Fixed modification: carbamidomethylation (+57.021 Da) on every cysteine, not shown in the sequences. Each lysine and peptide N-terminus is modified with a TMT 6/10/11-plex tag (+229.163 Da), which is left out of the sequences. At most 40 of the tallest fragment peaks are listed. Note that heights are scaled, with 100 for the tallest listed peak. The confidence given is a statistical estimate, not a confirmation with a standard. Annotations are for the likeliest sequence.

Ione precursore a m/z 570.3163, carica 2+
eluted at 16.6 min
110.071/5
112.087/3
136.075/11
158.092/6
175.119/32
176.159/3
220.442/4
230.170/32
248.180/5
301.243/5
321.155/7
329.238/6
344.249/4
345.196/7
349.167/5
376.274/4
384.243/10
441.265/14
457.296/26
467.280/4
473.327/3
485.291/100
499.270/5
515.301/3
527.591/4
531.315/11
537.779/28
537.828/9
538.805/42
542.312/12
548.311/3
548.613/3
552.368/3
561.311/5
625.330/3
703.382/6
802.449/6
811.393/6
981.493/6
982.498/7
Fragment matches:
m/z 230.17: tag ion
m/z 175.12: y1
m/z 136.08: immonium Y
m/z 321.16: y2-NH3
m/z 158.09: y1-NH3
m/z 329.24: b1
m/z 802.45: b6
m/z 703.38: b5
m/z 811.39: y7
m/z 301.24: a1
m/z 561.31: prec-H2O(2+)
m/z 625.33: y5
m/z 515.30: b3
m/z 112.09: immonium R-NH3
Interpretation: VGESTVYR
Posterior probability: 99%
Modified residues: only the fixed ones; Elemental formula: C47[13C]4H83N12[15N]O16; Calculated mass: 1138.6185 Da; Intensity explained: 28%; Bond coverage: 5 of 7; Neutral mass: 1138.618 Da; Order not fixed by the main ion series: G2-E3, S4-T5

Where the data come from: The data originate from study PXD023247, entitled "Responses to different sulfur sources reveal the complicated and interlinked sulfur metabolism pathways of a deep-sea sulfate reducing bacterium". Organism: Oceanidesulfovibrio marinus. Conditions of this sample: run type: fraction series; strain: CS1; material: cells. Digestion protease: trypsin. How were the spectra acquired? On Q Exactive Plus, using HCD.